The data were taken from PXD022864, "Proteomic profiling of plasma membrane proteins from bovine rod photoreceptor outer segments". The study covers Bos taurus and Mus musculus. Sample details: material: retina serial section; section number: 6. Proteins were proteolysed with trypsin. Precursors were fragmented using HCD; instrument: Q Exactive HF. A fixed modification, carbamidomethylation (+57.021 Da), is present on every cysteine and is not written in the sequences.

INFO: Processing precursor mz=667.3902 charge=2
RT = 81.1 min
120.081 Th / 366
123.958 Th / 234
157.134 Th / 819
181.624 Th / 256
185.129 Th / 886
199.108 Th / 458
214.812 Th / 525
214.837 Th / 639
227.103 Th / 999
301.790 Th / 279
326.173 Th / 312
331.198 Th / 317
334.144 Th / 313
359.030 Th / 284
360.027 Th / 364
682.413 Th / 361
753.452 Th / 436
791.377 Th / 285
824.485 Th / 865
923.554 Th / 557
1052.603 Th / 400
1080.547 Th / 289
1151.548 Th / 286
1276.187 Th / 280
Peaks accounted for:
mz,ion
682.413,y6
753.452,y7
824.485,y8
923.554,y9
1052.603,y10
185.129,b2
157.134,a2
199.108,int PE-CO
227.103,int PE
326.173,int PEV
Call: ALPEVAAALAIER(+10)
Assignment confidence: 99%
Runners-up: none in contention
Formula: C53[13C]6H102N12[15N]4O18; Calculated mass: 1332.7641 Da; Matched intensity: 56%; Organism: Mus musculus; Neutral mass: 1332.766 Da; Residues the ladder does not order: A1-L2, A8-R13